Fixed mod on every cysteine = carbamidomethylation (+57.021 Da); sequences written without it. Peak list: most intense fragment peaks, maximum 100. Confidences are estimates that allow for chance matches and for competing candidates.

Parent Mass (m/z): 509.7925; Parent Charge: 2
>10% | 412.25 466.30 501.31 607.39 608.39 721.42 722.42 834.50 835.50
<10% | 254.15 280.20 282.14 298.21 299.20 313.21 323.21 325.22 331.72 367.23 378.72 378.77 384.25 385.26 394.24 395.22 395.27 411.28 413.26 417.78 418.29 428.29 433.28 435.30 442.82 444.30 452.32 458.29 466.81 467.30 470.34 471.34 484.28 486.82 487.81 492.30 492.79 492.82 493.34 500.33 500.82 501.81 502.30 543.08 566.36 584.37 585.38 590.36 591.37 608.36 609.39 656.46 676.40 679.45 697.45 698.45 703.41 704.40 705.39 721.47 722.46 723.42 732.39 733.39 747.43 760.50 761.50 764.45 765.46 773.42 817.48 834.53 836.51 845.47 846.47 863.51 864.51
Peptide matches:
1) SPLNPVRVH | 0.99
Molecular formula: C45H75N15O12
Calculated mass: 1017.5720 Da
Bond coverage: 7 of 8
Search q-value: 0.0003
Order not shown by the fragments: P5-V6
Ions assigned: 280.20 (b3-H2O), 298.21 (b3), 384.25 (a4), 411.28 (y3), 412.25 (b4), 413.26 (b4 13C), 466.30 (y8++), 500.82 (p-H2O++), 607.39 (y5), 704.40 (y6-NH3), 705.39 (y6-NH3 13C), 721.42 (y6), 764.45 (b7), 765.46 (b7 13C), 834.50 (y7), 845.47 (b8-H2O), 846.47 (b8-NH3), 863.51 (b8), 864.51 (b8 13C)

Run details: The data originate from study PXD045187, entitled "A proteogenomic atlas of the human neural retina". Sampled organism(s): Homo sapiens. Conditions of this sample: material: neural retina; clinical group: healthy (no visual impairment). The digest was prepared with chymotrypsin. Instrument of acquisition: timsTOF Pro 2. MS2 resolution: low (0.5 m/z tolerance).